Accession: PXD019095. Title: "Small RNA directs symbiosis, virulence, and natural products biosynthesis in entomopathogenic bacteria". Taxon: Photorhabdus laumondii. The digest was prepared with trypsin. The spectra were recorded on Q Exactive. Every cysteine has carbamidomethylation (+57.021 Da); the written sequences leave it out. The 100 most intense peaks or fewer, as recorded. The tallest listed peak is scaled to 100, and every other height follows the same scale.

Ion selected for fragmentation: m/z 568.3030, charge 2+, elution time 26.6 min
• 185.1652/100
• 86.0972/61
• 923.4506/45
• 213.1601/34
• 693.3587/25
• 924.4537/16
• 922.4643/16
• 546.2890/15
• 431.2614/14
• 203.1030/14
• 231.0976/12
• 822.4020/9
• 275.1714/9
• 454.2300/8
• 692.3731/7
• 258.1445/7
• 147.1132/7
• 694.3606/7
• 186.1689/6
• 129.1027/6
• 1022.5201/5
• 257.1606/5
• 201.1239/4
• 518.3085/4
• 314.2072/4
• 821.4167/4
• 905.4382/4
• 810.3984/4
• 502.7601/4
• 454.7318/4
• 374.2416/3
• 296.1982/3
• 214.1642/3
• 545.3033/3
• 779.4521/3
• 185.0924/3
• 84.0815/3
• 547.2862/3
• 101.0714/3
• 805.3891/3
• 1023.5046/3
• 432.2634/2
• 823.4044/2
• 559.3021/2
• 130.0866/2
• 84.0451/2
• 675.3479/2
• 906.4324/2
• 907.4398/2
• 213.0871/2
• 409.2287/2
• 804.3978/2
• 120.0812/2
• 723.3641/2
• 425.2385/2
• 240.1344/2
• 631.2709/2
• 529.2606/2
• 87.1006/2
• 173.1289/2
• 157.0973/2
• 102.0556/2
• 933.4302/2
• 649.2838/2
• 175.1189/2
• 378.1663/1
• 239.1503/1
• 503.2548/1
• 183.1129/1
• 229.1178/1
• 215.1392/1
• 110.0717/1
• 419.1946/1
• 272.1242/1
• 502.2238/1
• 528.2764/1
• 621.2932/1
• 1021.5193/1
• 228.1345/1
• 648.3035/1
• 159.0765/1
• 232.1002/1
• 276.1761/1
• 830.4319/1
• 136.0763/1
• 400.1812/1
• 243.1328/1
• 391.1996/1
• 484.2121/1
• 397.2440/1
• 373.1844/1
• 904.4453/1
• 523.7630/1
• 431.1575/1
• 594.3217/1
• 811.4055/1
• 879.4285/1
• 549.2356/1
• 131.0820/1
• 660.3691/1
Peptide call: LVTEFN(+0.98)GVQK
Posterior probability: 0.99
Lower-ranked matches: none
Modifications: deamidation on N6; Chemical formula: C51H82N12O17; Calculated monoisotopic mass: 1134.5921 Da; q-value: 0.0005; Protein's organism: Photorhabdus laumondii; Measured neutral mass: 1134.591 Da; Residues whose order the peaks leave open: none
Fragment annotation:
* 147.11 = y(1)
* 275.17 = y(2)
* 374.24 = y(3)
* 431.26 = y(4)
* 546.29 = y(5)
* 693.36 = y(6)
* 822.40 = y(7)
* 923.45 = y(8)
* 1022.52 = y(9)
* 213.16 = b(2)
* 314.21 = b(3)
* 129.10 = y(1)-H2O
* 130.09 = y(1)-NH3
* 257.16 = y(2)-H2O
* 258.14 = y(2)-NH3
* 529.26 = y(5)-NH3
* 804.40 = y(7)-H2O
* 905.44 = y(8)-H2O
* 502.76 = y(9)-H2O^2+
* 503.25 = y(9)-NH3^2+
* 296.20 = b(3)-H2O
* 425.24 = b(4)-H2O
* 185.17 = a(2)
* 559.30 = precursor-H2O^2+
* 157.10 = int GV
* 173.13 = int VT-CO
* 183.11 = int VT-H2O
* 201.12 = int VT
* 203.10 = int TE-CO
* 213.09 = int TE-H2O
* 228.13 = int VQ
* 231.10 = int TE
* 272.12 = int N(+0.98)GV
* 378.17 = int TEF
* 400.18 = int N(+0.98)GVQ
* 419.19 = int FN(+0.98)GV
* 84.05 = imm(E-H2O)
* 84.08 = imm(K-NH3)
* 86.10 = imm(L/I)
* 101.07 = imm(Q)
* 102.06 = imm(E)
* 120.08 = imm(F)
* 87.10 = imm(L/I) isotope
* 186.17 = a(2) isotope
* 214.16 = b(2) isotope
* 232.10 = int TE isotope
* 276.18 = y(2) isotope
* 432.26 = y(4) isotope
* 547.29 = y(5) isotope
* 694.36 = y(6) isotope
* 823.40 = y(7) isotope
* 906.43 = y(8)-H2O isotope
* 907.44 = y(8)-H2O 2nd isotope
* 924.45 = y(8) isotope